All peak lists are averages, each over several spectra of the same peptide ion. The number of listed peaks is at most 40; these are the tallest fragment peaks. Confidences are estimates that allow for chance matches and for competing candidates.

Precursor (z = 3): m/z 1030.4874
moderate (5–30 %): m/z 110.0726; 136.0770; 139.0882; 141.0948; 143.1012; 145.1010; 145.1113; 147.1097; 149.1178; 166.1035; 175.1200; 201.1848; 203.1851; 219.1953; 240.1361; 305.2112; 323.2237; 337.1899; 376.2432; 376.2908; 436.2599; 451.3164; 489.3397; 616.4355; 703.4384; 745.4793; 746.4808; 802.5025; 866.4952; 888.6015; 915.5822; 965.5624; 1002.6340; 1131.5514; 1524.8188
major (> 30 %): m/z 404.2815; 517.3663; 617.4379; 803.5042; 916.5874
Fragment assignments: 110.07 (immonium H), 136.08 (immonium Y), 175.12 (y1+), 305.21 (tag ion), 376.24 (b1+), 489.34 (b2+), 703.44 (b4+), 866.50 (b5+), 965.56 (b6+), 1131.55 (y10+)
Top hit: [iTRAQ8plex]-ALVDYVNQGNSAFDC[Carbamidomethyl]PGHQGGEFFR
Match confidence: probable
Competing matches: none close
Mods: an iTRAQ 8-plex tag on the N-terminus and carbamidomethylation on C15; Molecular formula: C129[13C]7H197N38[15N]O42S; Monoisotopic mass: 3088.4404 Da; Share of listed intensity explained: 15%; Source protein: Inducible ornithine decarboxylase (speF, P24169); Protein positions: 114-138; Stretches of unproven order: V3-D4, N7-C15, P16-F24

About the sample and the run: The sample was sourced from Escherichia coli. The peptide ions were fragmented by HCD.